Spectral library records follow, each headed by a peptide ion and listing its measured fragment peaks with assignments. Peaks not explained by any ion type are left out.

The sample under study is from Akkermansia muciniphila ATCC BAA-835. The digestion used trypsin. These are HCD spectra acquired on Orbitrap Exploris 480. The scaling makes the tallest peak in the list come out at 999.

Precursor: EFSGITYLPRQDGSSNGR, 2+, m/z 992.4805
112.087|18(R-NH3 immonium) 175.119|67(y1)
232.140|27(y2) 249.123|32(a2)
277.118|22(b2) 329.158|19(y3-NH3)
403.160|39(b4-H2O) 421.170|37(b4)
506.260|46(a5) 516.249|20(b5-H2O)
534.253|27(b5) 537.258|51(y10(2+))
577.269|695(y6) 593.796|22(y11(2+))
617.292|33(b6-H2O) 635.305|31(b6)
675.324|29(y12(2+)) 692.293|28(y7)
725.849|26(y13(2+)) 780.347|47(b7-H2O)
782.398|25(y14(2+)) 798.359|31(b7)
810.915|42(y15(2+)) 820.353|36(y8)
854.424|25(y16(2+)) 911.456|24(b8)
927.959|235(y17(2+)) 983.474|999(prec-H2O(2+))
1056.482|249(y10-NH3) 1073.505|35(y10)
1164.598|19(b10) 1169.563|99(y11-NH3)
1292.664|22(b11) 1332.628|67(y12-NH3)
1389.682|21(b12-H2O) 1390.670|30(b12-NH3)
1407.690|441(b12) 1433.678|86(y13-NH3)
1809.844|18(b17)
Reliability: confident, 99%

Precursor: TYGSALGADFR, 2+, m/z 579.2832
112.087|28(R-NH3 immonium) 120.081|46(F immonium)
136.075|161(Y immonium) 157.109|41(y1-H2O)
158.093|22(y1-NH3) 175.119|188(y1)
193.097|39(internal YG-CO) 221.091|26(internal YG)
237.123|962(a2) 265.118|160(b2)
304.129|20(b3-H2O) 305.161|19(y2-NH3)
322.140|54(b3) 322.186|396(y2)
391.160|27(b4-H2O) 437.213|31(y3)
462.196|38(b5-H2O) 508.251|31(y4)
565.272|346(y5) 678.357|254(y6)
749.394|162(y7) 836.427|157(y8)
875.437|58(y9-H2O) 893.448|999(y9)
1056.515|34(y10)
Reliability: confident, 99%

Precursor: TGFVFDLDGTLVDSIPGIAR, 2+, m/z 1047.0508
120.081|353(F immonium) 175.119|158(y1)
211.145|86(internal IP) 246.156|135(y2)
306.145|573(b3) 377.218|90(a4)
405.214|181(b4) 513.314|999(y5)
667.309|124(b6) 713.433|281(y7)
828.452|439(y8) 927.528|355(y9)
1040.600|301(y10) 1141.656|96(y11)
1198.679|496(y12) 1313.703|482(y13)
1426.791|172(y14) 1541.829|207(y15)
1688.901|167(y16)
Reliability: confident, 99%

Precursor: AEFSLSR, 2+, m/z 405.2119
102.055|130(E immonium) 112.087|29(R-NH3 immonium)
120.081|517(F immonium) 173.092|450(a2)
175.119|133(y1) 201.087|282(b2)
207.113|281(internal FS-CO) 235.107|60(internal FS)
245.124|41(y2-NH3) 262.151|95(y2)
305.172|32(y5(2+)) 375.236|137(y3)
462.267|436(y4) 591.326|52(y5-H2O)
592.313|40(y5-NH3) 609.336|999(y5)
720.369|50(y6-H2O)
Reliability: confident, 99%